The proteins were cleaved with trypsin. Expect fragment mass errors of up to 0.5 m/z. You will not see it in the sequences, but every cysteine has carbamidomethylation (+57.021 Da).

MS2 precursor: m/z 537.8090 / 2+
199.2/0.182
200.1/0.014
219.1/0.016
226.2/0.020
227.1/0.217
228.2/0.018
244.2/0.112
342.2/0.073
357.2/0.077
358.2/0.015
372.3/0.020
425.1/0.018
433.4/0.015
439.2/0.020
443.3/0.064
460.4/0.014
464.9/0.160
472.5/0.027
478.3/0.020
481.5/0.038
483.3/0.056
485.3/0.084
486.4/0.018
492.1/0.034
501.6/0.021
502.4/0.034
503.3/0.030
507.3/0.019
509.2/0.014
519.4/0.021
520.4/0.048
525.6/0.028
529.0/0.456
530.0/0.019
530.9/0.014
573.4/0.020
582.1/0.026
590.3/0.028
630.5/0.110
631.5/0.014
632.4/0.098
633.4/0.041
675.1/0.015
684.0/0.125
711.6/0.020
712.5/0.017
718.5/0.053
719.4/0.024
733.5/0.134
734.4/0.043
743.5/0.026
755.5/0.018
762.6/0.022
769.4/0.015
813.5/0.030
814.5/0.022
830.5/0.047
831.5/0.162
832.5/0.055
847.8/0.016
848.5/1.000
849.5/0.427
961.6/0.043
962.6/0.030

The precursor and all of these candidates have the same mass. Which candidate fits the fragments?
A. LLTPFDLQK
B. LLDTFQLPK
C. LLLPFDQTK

Candidate B, LLDTFQLPK.

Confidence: 99%
Peak labels: 199.2: a(2); 227.1: b(2) or y(2)-NH3; 244.2: y(2); 342.2: b(3); 357.2: y(3); 358.2: y(3)+i; 443.3: b(4); 485.3: y(4); 486.4: y(4)+i; 529.0: prec-H2O²⁺; 590.3: b(5); 632.4: y(5); 633.4: y(5)+i; 718.5: b(6); 719.4: b(6)+i; 733.5: y(6); 734.4: y(6)+i; 813.5: b(7)-H2O; 830.5: y(7)-H2O; 831.5: b(7); 832.5: b(7)+i; 848.5: y(7); 849.5: y(7)+i; 961.6: y(8); 962.6: y(8)+i